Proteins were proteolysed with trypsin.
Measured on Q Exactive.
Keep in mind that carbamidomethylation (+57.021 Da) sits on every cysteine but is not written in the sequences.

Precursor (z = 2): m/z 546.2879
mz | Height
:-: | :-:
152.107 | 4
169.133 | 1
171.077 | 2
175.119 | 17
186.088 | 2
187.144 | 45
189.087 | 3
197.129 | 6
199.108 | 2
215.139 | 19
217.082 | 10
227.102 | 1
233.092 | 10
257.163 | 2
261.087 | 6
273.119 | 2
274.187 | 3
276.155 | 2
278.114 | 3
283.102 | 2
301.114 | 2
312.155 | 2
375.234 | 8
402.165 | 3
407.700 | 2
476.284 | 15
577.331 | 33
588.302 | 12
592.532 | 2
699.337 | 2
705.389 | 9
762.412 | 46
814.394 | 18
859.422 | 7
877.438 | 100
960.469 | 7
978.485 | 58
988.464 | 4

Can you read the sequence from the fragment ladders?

Precursor at m/z 546.2879 and 2+, hence neutral mass 1090.561 Da.

y series, read from the C-terminus, starting from water plus a proton (19.018):
y1 175.119: +156.101 = R
y2 274.187: +99.068 = V
y3 375.234: +101.047 = T
y4 476.284: +101.050 = T
y5 577.331: +101.047 = T
y6 705.389: +128.058 = Q
y7 762.412: +57.023 = G
y8 877.438: +115.026 = D
y9 978.485: +101.047 = T
Intact peptide (MH+) less the final y ion: 113.08 = L/I

Matched peptide: ITDGQTTTVR. Calculated mass: 1090.562 Da. Telling L from I takes more than these masses.

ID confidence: 99%
What each peak is: 175.119 [y(1)], 186.088 [int GQ], 187.144 [a(2)], 189.087 [int TD-CO], 197.129 [b(2)-H2O], 215.139 [b(2)], 217.082 [int TD], 257.163 [y(2)-NH3], 274.187 [y(2)], 301.114 [int DGQ], 312.155 [b(3)-H2O], 375.234 [y(3)], 402.165 [int TDGQ], 476.284 [y(4)], 577.331 [y(5)], 699.337 [b(7)-H2O], 705.389 [y(6)], 762.412 [y(7)], 859.422 [y(8)-H2O], 877.438 [y(8)], 960.469 [y(9)-H2O], 978.485 [y(9)]